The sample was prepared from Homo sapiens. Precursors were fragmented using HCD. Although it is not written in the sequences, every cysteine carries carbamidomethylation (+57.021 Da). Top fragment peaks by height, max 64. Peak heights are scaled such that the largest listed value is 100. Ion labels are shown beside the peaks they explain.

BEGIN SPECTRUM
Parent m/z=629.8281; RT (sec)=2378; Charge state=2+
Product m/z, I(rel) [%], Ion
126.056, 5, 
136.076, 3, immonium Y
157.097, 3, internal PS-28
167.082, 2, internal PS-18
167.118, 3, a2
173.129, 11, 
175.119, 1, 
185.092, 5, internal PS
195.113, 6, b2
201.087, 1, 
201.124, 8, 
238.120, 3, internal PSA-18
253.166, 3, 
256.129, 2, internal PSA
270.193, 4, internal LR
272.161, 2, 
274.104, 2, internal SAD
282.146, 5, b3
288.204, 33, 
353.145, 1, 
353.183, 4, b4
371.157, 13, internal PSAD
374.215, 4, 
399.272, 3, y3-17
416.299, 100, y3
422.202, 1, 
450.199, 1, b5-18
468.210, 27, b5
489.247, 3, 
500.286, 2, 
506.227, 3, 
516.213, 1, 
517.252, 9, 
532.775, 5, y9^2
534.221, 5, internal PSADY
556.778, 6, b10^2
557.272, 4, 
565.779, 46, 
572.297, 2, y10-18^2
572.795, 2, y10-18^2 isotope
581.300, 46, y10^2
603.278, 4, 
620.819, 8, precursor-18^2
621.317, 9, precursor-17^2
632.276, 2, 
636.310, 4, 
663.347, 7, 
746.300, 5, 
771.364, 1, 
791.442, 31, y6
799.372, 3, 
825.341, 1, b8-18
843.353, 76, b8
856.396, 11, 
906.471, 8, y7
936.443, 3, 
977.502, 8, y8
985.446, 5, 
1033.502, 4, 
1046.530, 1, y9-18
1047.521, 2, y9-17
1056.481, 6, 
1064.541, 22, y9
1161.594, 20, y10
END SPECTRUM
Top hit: PPSADYPDLRK
Match probability: 99%
Modifications: none
Molecular formula: C56H87N15O18
Monoisotopic mass: 1257.6354 Da
Matched intensity: 69%
Bonds covered: 7 of 10
Stretches of unproven order: Y6-D8, L9-R10